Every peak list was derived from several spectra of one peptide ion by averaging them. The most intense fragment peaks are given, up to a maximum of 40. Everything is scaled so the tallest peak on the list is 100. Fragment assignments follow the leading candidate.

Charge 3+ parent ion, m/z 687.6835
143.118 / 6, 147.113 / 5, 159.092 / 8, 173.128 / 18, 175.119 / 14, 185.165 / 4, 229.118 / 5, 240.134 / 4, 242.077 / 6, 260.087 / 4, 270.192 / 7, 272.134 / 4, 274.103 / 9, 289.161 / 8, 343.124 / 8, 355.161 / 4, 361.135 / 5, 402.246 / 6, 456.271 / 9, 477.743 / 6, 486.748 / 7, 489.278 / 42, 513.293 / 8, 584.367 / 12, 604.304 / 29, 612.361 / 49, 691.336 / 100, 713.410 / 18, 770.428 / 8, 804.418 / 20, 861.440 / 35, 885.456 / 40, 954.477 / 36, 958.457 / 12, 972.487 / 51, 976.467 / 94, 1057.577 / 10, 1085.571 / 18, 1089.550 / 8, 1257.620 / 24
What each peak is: 175.119 [y1 +R], 289.161 [y2 +N], 402.246 [y3 +L], 489.278 [y4 +S], 604.304 [y5 +D], 691.336 [y6 +S], 804.418 [y7 +L], 861.440 [y8 +G], 976.467 [y9 +N(+0.98)], 1089.550 [y10 +L], 270.192 [b2 +RI], 456.271 [b3 +W], 513.293 [b4 +G], 612.361 [b5 +V], 713.410 [b6 +T], 770.428 [b7 +G], 885.456 [b8 +D], 972.487 [b9 +S], 486.748 [b9^2], 1085.571 [b10 +L], 1257.620 [b12 +N(+0.98)G], 272.134 [y2-NH3], 958.457 [y9-H2O], 954.477 [b9-H2O], 477.743 [b9-H2O^2], 584.367 [a5], 1057.577 [a10], 229.118 [LN(+0.98) internal], 242.077 [GDS-H2O internal], 260.087 [GDS internal], 274.103 [TGD internal], 361.135 [TGDS internal], 159.092 [W immonium]
Top hit: RIWGVTGDSLN(+0.98)GLSDSLNR [almost certain, 99%]
Formula: C87H141N27O31
Calculated monoisotopic mass: 2060.0287 Da
Protein: Pyruvate dehydrogenase [ubiquinone] (poxB, P07003)
Order taken from the database: R1-I2

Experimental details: The sample was taken from Escherichia coli. Fragmentation was carried out by HCD.